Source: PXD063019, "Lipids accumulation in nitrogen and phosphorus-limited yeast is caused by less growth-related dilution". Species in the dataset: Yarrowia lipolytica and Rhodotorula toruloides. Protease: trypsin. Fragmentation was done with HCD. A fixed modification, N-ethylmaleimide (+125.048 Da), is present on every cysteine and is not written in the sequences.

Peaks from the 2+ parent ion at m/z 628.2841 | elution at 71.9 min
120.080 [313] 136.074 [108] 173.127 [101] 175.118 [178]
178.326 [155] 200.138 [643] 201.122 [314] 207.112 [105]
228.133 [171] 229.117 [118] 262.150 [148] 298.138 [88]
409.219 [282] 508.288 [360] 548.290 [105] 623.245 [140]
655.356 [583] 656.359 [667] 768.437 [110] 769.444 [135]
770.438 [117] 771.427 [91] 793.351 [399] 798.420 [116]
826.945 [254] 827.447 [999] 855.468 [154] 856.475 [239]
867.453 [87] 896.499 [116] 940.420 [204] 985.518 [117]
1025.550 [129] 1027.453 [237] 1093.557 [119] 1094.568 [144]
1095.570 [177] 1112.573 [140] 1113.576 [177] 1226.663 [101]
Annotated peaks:
y1+	175.118
y2+	262.150
y5+	623.245
y7+	793.351
y8+	940.420
y9+	1027.453
b2+	229.117
b3-H2O+	298.138
a2+	201.122
imm. F	120.080
Best hit: DLSFGIDMDSR [firm]
Theoretical neutral mass: 1254.5551 Da | Explained intensity: 24% | Bonds covered: 6 of 10 | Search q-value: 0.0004 | Observed mass: 1254.554 Da
Further peaks fit a co-eluting peptide: NILRPETAESLFVAYR (3+), giving b2+ 228.133, y3+ 409.219, y4+ 508.288, y5+ 655.356, y6+ 768.437, y7+ 855.468